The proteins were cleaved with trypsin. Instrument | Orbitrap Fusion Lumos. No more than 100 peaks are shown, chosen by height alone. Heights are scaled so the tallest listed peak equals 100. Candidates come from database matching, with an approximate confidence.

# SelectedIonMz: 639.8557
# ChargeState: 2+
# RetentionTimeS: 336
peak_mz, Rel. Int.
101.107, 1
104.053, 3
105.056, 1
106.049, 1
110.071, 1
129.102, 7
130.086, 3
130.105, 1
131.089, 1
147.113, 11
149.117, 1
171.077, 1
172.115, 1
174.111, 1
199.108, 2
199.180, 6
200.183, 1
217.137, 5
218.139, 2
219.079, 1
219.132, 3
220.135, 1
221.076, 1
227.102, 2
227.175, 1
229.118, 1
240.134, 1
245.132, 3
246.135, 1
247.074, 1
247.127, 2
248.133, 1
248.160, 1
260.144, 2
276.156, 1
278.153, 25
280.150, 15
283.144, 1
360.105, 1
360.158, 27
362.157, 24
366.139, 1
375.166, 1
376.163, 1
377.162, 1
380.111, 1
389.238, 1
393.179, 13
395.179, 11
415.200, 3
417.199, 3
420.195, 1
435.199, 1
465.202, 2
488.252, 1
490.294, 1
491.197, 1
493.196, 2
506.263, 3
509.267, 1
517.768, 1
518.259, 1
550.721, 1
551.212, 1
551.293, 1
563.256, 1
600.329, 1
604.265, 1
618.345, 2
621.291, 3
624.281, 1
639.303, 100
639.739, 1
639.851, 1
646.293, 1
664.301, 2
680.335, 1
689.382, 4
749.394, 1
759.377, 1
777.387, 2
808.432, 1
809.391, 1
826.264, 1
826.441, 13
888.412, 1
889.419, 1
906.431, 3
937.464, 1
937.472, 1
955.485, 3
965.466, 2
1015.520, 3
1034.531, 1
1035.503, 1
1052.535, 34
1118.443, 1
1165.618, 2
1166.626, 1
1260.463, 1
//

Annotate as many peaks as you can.
1052.54 is y9+, 826.44 is y7+, 147.11 is y1+, 129.10 is y1-H2O+, 199.18 is a2+, 689.38 is y6+, 955.49 is y8+, 130.09 is y1-NH3+, 1165.62 is y10+, 664.30 is internal-PEHAQT, 618.35 is y5+, 937.47 is y8-H2O+, 227.18 is b2+, 563.26 is internal-PEHAQ, 110.07 is imm(H), 276.16 is y2+, 517.77 is y9-H2O++, 518.26 is y9-NH3++, 130.11 is y1-H2O+ 13C, 435.20 is internal-PEHA, 200.18 is a2+ 13C, 600.33 is y5-H2O+, 639.85 is parent++, 101.11 is imm(K), 131.09 is y1-NH3+ 13C, 389.24 is y3+, 1034.53 is y9-H2O+, 808.43 is y7-H2O+, 1166.63 is y10+ 13C, 1035.50 is y9-NH3+

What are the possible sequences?
LLPEHAQTLEK (99%)

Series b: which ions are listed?
b2.

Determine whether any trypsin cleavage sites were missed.
None.

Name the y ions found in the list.
y1, y2, y3, y5, y6, y7, y8, y9 and y10.